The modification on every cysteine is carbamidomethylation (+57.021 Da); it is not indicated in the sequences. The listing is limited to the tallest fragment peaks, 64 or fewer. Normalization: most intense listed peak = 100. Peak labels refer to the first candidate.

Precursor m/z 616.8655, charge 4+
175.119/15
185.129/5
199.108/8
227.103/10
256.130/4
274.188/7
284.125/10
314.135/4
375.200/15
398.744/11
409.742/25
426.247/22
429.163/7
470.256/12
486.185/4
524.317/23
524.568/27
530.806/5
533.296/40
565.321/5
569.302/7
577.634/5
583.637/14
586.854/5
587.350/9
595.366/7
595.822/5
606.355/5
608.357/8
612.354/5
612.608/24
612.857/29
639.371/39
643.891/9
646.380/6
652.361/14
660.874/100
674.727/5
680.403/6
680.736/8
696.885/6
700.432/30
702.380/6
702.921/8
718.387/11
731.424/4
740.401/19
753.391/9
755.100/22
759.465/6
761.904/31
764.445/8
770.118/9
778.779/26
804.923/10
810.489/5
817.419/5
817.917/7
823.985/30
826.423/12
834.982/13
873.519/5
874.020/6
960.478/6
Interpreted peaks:
ion	m/z
b10^2	533.30
b15^2	823.99
y12^2	700.43
parent-NH3^4+i	612.86
y7^2	409.74
parent-NH3^4	612.61
y4	426.25
y1	175.12
y15^2	834.98
b7^2	398.74
y10^2	587.35
y11^2	643.89
b13^2	702.92
b18^3+i	680.74
b14^2	759.47
b12^2	646.38
b16^2+i	874.02
y6-NH3	702.38
b18^3	680.40
b2	185.13
b16^2	873.52
y9^2	530.81
y5-NH3	565.32
Peptide call: IAADRLRPGDIILLEVHRPGPR - 99%
Formula: C109H186N36O29; Calculated monoisotopic mass: 2463.4186 Da; Matched intensity: 37%; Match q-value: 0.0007; Protein match: Serine protease (NITINOP_1488, A0A0S4KRT8); Protein positions: 263-284; Observed mass: 2463.433 Da; Order not shown by the fragments: I1-A2, A3-R7, P8-D10, H17-R18, P19-P21

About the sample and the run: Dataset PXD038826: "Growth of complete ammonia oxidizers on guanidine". Sample origin: Candidatus Nitrospira inopinata. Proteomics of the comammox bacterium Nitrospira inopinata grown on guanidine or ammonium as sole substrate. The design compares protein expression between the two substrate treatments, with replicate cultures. Peptides were produced with trypsin as the protease. Acquisition details: instrument Q Exactive HF, fragmentation HCD.